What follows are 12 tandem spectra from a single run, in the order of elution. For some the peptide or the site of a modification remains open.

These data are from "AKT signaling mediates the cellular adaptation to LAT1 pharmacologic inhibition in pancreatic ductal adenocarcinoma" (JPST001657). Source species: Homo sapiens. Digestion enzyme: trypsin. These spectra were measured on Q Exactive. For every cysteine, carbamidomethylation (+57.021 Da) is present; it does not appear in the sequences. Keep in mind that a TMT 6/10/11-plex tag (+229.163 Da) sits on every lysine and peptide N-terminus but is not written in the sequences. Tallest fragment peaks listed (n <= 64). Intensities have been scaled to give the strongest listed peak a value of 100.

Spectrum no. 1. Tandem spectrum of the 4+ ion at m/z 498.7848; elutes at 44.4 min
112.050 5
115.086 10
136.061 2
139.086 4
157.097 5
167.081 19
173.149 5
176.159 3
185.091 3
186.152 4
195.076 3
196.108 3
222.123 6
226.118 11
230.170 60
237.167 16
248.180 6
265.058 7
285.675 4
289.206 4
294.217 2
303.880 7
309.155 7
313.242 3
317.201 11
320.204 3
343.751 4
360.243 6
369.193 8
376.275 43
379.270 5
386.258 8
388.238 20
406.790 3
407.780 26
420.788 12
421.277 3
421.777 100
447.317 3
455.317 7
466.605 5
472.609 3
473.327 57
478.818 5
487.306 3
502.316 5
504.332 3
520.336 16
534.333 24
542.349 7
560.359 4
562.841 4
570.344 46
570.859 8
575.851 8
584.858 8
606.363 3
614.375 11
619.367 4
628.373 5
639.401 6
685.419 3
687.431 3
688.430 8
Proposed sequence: SAPKPQTSPS[+79.9663]PK (high)
Fragment ions: internal SP-28 157.097, internal SP-18 167.081, internal SP 185.091, internal PQ 226.118, intact tag 230.170, y2^2+ 237.167, internal PS[+79.9663] 265.058, a1 289.206, b1 317.201, y4-98^2+ 320.204, a2 360.243, y4^2+ 369.193, y1 376.275, b2 388.238, b4^2+ 421.777, y2-18 455.317, y2 473.327, b6^2+ 534.333, y3-98 542.349, b7-18^2+ 575.851, b7^2+ 584.858, b8-18^2+ 619.367, b8^2+ 628.373, y4-98 639.401

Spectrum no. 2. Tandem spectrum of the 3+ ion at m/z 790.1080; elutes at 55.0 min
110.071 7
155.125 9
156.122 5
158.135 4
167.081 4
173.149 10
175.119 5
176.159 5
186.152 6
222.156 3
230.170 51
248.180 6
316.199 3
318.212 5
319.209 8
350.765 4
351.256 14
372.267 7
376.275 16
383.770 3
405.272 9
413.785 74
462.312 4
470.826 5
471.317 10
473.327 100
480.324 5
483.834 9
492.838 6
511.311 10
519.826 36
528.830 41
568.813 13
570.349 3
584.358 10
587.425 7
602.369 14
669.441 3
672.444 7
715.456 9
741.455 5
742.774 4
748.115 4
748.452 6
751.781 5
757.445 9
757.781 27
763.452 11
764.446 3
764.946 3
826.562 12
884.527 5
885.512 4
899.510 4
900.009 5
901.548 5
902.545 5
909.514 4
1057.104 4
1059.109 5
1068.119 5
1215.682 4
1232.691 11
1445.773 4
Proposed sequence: KRT[+79.9663]PN[+0.9840]ETTSVLEPK (high)
Fragment ions: intact tag 230.170, b2^2+ 372.267, y1 376.275, b3-98^2+ 413.785, b4-98^2+ 462.312, y2 473.327, b5-98^2+ 519.826, b5^2+ 568.813, y3-18 584.358, b1 587.425, y3 602.369, y4 715.456, precursor-98^3+ 757.445, b3-98 826.562, y6-17 884.527, b12-98^2+ 899.510, b12-98^2+ M+1 900.009, y6 901.548, y6 M+1 902.545, y9 1232.691

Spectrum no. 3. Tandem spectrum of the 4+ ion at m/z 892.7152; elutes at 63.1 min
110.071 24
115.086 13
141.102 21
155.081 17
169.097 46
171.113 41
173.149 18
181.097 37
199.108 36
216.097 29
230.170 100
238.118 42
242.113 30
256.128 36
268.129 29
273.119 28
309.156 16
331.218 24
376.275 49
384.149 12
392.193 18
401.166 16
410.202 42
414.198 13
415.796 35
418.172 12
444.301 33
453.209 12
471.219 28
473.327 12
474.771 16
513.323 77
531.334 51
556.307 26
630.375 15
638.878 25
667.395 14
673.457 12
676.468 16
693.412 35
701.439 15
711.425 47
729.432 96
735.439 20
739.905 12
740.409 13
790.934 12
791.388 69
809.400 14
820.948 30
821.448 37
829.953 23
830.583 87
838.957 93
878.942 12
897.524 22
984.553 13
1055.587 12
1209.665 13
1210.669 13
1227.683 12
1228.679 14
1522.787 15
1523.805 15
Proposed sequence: TLSPTPASATAPTSQGIPT[+79.9663]SDEESTPKK with an M+1 precursor (low) / TLSPTPASATAPTS[+79.9663]QGIPTSDEESTPKK with an M+1 precursor (very low) / TLSPTPASATAPT[+79.9663]SQGIPTSDEESTPKK with an M+1 precursor (very low) / TLSPTPASAT[+79.9663]APTSQGIPTSDEESTPKK with an M+1 precursor (very low)
The site of the modification is ambiguous.
Fragment ions for the leading candidate: intact tag 230.170, internal PAS-18 238.118, internal PAS 256.128, internal SQG 273.119, b1 331.218, y1 376.275, internal PTSQ 414.198, y3^2+ 415.796, b2 444.301, internal PTSQG 471.219, b3-18 513.323, b3 531.334, y7^2+ 638.878, a5 701.439, b5-18 711.425, b5 729.432, y9^2+ 739.905, y9^2+ M+1 740.409, y11-98^2+ 829.953, y3 830.583, y11^2+ 878.942, b7 897.524, b8 984.553, b9 1055.587, b11-18 1209.665, b11-18 M+1 1210.669, b11 1227.683, b11 M+1 1228.679

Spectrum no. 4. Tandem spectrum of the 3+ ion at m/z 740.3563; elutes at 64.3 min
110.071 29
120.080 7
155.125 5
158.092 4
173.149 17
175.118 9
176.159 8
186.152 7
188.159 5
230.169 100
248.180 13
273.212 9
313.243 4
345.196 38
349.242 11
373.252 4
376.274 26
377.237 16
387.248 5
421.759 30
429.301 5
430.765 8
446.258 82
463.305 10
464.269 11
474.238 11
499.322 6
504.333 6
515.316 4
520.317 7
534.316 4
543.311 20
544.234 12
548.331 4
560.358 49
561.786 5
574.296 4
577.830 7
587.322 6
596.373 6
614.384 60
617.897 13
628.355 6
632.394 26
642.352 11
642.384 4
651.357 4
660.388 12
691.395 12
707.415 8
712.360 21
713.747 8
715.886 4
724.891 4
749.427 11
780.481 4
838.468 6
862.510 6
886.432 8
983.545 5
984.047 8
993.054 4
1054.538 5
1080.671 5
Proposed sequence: unknown

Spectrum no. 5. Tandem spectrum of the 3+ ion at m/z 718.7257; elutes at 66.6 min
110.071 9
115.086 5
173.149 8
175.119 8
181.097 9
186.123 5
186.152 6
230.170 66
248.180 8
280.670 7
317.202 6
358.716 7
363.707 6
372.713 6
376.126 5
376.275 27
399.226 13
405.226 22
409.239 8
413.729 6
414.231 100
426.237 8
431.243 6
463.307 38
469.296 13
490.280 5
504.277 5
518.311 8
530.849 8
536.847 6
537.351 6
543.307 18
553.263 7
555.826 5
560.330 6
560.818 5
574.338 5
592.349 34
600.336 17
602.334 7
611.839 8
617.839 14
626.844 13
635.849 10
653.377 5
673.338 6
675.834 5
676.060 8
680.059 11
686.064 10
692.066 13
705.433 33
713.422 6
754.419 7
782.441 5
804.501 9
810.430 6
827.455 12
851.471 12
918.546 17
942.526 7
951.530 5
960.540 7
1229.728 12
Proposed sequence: SSRPST[+79.9663]PTINVLESK (moderate) / SSRPS[+79.9663]TPTINVLESK (very low)
The site of the modification is ambiguous.
Fragment ions for the leading candidate: intact tag 230.170, b3^2+ 280.670, b1 317.202, b5-18^2+ 363.707, b5^2+ 372.713, y1 376.275, b6-98^2+ 414.231, internal PTIN 426.237, y2 463.307, b3-17 543.307, b8-18^2+ 553.263, b3 560.330, y3-18 574.338, y3 592.349, b10-98^2+ 626.844, b10^2+ 675.834, precursor-98^3+ 686.064, y4 705.433, y5 804.501, b6-98 827.455, y6 918.546, y9 1229.728

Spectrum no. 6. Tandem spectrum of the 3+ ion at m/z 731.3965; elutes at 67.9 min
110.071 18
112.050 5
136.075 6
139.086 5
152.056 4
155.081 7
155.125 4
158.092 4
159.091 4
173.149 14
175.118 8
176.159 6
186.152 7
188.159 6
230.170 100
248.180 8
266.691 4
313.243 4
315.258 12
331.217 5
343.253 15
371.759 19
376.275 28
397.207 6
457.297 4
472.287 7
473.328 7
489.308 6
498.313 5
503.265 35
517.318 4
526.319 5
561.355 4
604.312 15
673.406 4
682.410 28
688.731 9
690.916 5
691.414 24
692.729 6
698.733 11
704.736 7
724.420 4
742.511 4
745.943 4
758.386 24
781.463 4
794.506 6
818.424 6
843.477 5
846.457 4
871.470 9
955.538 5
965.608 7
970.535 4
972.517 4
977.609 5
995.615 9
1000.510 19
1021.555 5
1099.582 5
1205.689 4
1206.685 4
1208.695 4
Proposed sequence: TGDTPGLEVPSS[+79.9663]PLRK (moderate) / TGDTPGLEVPS[+79.9663]SPLRK (very low)
The site of the modification is ambiguous.
Fragment ions for the leading candidate: intact tag 230.170, y2^2+ 266.691, b1 331.217, y4^2+ 371.759, y1 376.275, internal PGLE 397.207, y7-98^2+ 498.313, b3 503.265, b4 604.312, precursor-98^3+ 698.733, y4 742.511, y12-98^2+ 745.943, b6 758.386, a7 843.477, b7 871.470, a8 972.517, y7-98 995.615, b8 1000.510, b9 1099.582

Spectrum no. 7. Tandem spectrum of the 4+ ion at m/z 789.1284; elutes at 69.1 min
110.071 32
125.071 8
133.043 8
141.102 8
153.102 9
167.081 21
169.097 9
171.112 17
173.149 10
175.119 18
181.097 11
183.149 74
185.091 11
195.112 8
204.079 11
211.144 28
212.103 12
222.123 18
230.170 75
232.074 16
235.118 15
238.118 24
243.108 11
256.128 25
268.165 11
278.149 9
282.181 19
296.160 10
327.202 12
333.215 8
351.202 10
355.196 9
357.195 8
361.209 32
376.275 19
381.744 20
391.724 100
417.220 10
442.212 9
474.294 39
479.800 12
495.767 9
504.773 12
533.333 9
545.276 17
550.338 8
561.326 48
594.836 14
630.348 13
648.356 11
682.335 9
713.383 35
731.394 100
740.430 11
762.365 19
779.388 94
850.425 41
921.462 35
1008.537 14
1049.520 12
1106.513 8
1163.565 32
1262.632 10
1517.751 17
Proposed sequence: MLSST[+79.9663]PPTPIACAPSAVNQAAPHQQNR (high)
Fragment ions: H immonium 110.071, C(cam) immonium 133.043, internal AP-28 141.102, internal PS-18 167.081, internal AP 169.097, internal AV 171.112, y1 175.119, internal PI-28 183.149, internal PS 185.091, internal PP 195.112, internal AC-28 204.079, internal PI 211.144, intact tag 230.170, internal AC 232.074, internal PH 235.118, internal APS-18 238.118, internal NQ 243.108, internal APS 256.128, internal PPT-18 278.149, internal PIA 282.181, internal PPT 296.160, a1 333.215, internal PSAV 355.196, b1 361.209, y3 417.220, internal PIAC 442.212, b2 474.294, a3 533.333, y4 545.276, b3 561.326, b4-18 630.348, b4 648.356, y5 682.335, b5-98 731.394, y6-17 762.365, y6 779.388, y7 850.425, y8 921.462, y9 1049.520, b8-18 1106.513, y10 1163.565, y11 1262.632, y14 1517.751

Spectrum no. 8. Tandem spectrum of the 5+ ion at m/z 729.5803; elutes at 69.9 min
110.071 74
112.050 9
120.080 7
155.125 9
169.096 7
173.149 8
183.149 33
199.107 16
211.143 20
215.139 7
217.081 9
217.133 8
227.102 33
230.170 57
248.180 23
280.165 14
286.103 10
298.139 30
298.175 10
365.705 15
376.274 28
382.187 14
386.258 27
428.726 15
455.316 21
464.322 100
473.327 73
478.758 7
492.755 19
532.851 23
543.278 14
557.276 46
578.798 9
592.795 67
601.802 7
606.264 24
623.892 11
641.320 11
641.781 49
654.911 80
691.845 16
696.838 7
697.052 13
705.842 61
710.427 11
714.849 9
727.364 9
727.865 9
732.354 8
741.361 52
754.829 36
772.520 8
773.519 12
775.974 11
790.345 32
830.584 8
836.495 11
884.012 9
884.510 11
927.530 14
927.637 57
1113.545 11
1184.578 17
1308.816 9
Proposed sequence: TRQDGS[+79.9663]QEAPEAPLSSELEPFHPKPK with an M+1 precursor (very high)
Fragment ions: H immonium 110.071, F immonium 120.080, internal AP 169.096, internal PL-28 183.149, internal PE-28 199.107, internal PL 211.143, internal SE 217.081, internal PE 227.102, intact tag 230.170, internal PLS-18 280.165, internal EAP 298.139, internal PLS 298.175, b4^2+ 365.705, y1 376.274, internal PFH 382.187, b6-98^2+ 428.726, y2-18 455.316, y4^2+ 464.322, y2 473.327, b7-98^2+ 492.755, y5^2+ 532.851, b8-98^2+ 557.276, b9-98^2+ 592.795, b8^2+ 606.264, b10-98^2+ 641.320, b9^2+ 641.781, y7^2+ 654.911, b11-98^2+ 705.842, y8-18^2+ 710.427, b12-98^2+ 741.361, b11^2+ 754.829, y9^2+ 775.974, b12^2+ 790.345, y3 830.584, internal PFHPK 836.495, y11^2+ 884.012, y11^2+ M+1 884.510, y12^2+ 927.530, y4 927.637, b8-98 1113.545, b9-98 1184.578, y7 1308.816

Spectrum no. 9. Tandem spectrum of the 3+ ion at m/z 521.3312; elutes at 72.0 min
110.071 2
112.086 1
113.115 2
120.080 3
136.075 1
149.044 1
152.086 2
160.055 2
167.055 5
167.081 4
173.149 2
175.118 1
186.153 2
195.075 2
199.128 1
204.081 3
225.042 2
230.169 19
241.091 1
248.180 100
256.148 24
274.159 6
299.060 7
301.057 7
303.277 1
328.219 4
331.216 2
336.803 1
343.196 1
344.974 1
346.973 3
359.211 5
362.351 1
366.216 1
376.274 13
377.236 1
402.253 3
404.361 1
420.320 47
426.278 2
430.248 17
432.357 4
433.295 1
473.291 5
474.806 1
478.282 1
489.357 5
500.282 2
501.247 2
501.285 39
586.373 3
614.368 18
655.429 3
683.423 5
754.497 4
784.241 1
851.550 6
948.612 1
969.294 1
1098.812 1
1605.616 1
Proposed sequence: EAALPPVS[-18.0106]PLK (high)
Fragment ions: intact tag 230.169, y4^2+ 328.219, a1 331.216, b1 359.211, y1 376.274, a2 402.253, y6^2+ 426.278, b2 430.248, a3 473.291, y7^2+ 474.806, y2 489.357, b3 501.285, a4 586.373, b4 614.368, y4 655.429, y5 754.497, y6 851.550, y7 948.612

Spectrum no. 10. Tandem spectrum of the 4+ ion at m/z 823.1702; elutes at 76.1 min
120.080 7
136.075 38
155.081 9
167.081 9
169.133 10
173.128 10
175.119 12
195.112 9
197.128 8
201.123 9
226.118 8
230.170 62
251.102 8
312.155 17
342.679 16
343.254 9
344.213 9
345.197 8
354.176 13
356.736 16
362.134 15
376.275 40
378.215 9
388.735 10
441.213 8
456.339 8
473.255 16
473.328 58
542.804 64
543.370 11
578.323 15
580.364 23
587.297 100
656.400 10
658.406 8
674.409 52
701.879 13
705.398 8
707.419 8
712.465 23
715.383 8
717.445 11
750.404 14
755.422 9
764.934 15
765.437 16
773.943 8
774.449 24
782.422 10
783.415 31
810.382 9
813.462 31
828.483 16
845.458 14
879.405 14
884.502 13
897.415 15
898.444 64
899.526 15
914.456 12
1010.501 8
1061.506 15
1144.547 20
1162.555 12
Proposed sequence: NENPVDYTVQIPPSTTYAIT[+79.9663]PM[+15.9949]KR (low) / NENPVDYTVQIPPS[+79.9663]TTYAITPM[+15.9949]KR (very low) / NENPVDYTVQIPPST[+79.9663]TYAITPM[+15.9949]KR (very low) / NENPVDYTVQIPPSTT[+79.9663]YAITPM[+15.9949]KR (very low)
The site of the modification is ambiguous.
Fragment ions for the leading candidate: Y immonium 136.075, y1 175.119, intact tag 230.170, internal PVD 312.155, b1 344.213, y4-64^2+ 356.736, y4^2+ 388.735, b2 473.255, b3 587.297, y4-64 712.465, a5 755.422, b5 783.415, y13-98^2+ 845.458, b6 898.444, b7 1061.506, b8-18 1144.547, b8 1162.555

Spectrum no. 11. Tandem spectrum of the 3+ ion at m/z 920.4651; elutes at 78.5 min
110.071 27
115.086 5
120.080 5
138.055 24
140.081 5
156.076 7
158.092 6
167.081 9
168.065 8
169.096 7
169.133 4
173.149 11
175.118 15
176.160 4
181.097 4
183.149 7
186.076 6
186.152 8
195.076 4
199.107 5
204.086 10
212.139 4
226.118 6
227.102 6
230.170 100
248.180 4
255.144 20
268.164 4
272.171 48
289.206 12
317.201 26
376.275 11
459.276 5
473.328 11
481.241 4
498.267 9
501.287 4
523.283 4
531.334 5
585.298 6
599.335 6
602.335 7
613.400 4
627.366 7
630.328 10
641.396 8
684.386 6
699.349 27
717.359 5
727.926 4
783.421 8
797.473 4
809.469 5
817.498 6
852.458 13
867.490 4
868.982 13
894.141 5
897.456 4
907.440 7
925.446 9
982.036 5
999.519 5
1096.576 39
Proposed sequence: SPSES[+79.9663]PEPWKPFPAVSPEPR (very high)
Fragment ions: F immonium 120.080, y1-17 158.092, internal PA 169.096, y1 175.118, internal PE-28 199.107, internal PE 227.102, intact tag 230.170, y2-17 255.144, internal PAV 268.164, y2 272.171, a1 289.206, b1 317.201, y4-17 481.241, y4 498.267, b3 501.287, y5 585.298, a4 602.335, b4 630.328, internal PWK 641.396, b5-98 699.349, b10-98^2+ 783.421, y8 852.458, internal PEPWK 867.490, y13^2+ 868.982, b7-98 925.446, y15^2+ 982.036, y9 999.519, y10 1096.576

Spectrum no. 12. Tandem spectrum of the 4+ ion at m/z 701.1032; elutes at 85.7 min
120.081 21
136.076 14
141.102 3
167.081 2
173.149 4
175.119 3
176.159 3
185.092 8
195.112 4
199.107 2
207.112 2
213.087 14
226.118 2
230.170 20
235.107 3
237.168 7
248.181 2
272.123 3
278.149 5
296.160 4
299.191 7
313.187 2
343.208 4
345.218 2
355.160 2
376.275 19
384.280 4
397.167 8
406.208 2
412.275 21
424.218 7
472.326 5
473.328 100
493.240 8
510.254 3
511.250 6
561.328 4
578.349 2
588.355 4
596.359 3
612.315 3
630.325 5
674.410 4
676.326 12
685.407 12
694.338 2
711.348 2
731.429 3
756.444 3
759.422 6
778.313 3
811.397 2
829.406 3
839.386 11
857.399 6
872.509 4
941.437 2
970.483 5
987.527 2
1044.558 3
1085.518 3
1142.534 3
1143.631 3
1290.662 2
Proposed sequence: S[+79.9663]LPSYLN[+0.9840]GVM[+15.9949]PPTQSFAPDPK (high)
Fragment ions: F immonium 120.081, Y immonium 136.076, internal PS-18 167.081, internal PS 185.092, internal PP 195.112, internal PT 199.107, internal SF-28 207.112, internal PD 213.087, intact tag 230.170, internal SF 235.107, y2^2+ 237.168, internal N[+0.9840]GV 272.123, internal PPT-18 278.149, internal PPT 296.160, y4^2+ 343.208, y1 376.275, b1 397.167, b2-98 412.275, internal PPTQ 424.218, y2 473.328, b2 510.254, internal PPTQS 511.250, y3 588.355, b4-98 596.359, b4-18 676.326, y4 685.407, b4 694.338, y5 756.444, b5-98 759.422, a5 829.406, b5-18 839.386, b5 857.399, b6-98 872.509, b6 970.483, b7-98 987.527, b8-98 1044.558, b7 1085.518, b8 1142.534, b9-98 1143.631, b10-98 1290.662